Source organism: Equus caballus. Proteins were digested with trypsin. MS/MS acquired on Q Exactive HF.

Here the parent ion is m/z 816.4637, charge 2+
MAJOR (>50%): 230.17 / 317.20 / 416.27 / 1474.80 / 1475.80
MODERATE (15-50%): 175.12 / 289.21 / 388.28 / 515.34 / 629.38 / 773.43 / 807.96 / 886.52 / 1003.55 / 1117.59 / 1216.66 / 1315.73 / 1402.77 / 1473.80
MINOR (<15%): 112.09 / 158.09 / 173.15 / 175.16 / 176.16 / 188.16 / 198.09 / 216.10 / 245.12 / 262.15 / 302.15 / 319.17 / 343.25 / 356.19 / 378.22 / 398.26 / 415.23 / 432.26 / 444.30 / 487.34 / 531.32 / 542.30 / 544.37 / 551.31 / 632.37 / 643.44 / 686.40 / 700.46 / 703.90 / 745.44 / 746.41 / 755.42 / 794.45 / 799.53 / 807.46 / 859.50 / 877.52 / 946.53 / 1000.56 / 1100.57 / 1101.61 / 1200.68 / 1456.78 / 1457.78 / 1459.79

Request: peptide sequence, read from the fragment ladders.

The precursor ion (m/z 816.4637, charge 2+) has a neutral mass of 1630.913 Da.

Series: y; read from: C-terminus; start: water plus a proton (19.018):
y1 175.12: +156.10 = R
y2 262.15: +87.03 = S
y3 319.17: +57.02 = G
y4 432.26: +113.09 = L/I
y5 531.32: +99.06 = V
y6 632.37: +101.05 = T
y7 746.41: +114.04 = N
y8 859.50: +113.09 = L/I
y9 946.53: +87.03 = S
y10 1003.55: +57.02 = G
y11 1117.59: +114.04 = N
y12 1216.66: +99.07 = V
y13 1315.73: +99.07 = V
From the final y ion to the whole peptide (MH+): 316.19 = S with the terminal +229.16

b series, reading in from the N-terminus, initial value a proton (1.007):
b1 317.20: +316.19 = S with the terminal +229.16
b2 416.27: +99.07 = V
b3 515.34: +99.07 = V
b4 629.38: +114.04 = N
b5 686.40: +57.02 = G
b6 773.43: +87.03 = S
b7 886.52: +113.09 = L/I
b8 1000.56: +114.04 = N
b9 1101.61: +101.05 = T
b10 1200.68: +99.07 = V

matched_peptide = [+229.1629]-SVVNGSINTVLGSR; calculated_mass = 1630.921 Da. These steps cannot tell L from I.

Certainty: near certain
Matched peaks: 230.17 tag ion, 317.20 b1, 416.27 b2, 175.12 y1, 1216.66 y12, 1117.59 y11, 388.28 a2, 515.34 b3, 773.43 b6, 807.96 p-NH3++, 289.21 a1, 1003.55 y10, 1315.73 y13, 886.52 b7, 629.38 b4, 1101.61 b9, 319.17 y3, 415.23 y4-NH3, 487.34 a3, 807.46 p-H2O++, 302.15 y3-NH3, 432.26 y4, 158.09 y1-NH3, 686.40 b5, 216.10 internal-NT, 1000.56 b8, 755.42 b6-H2O, 1200.68 b10, 746.41 y7, 112.09 imm R-NH3, 745.44 a6, 531.32 y5, 946.53 y9, 398.26 b2-H2O, 198.09 internal-NT-H2O, 1100.57 y11-NH3, 632.37 y6, 245.12 y2-NH3, 859.50 y8, 262.15 y2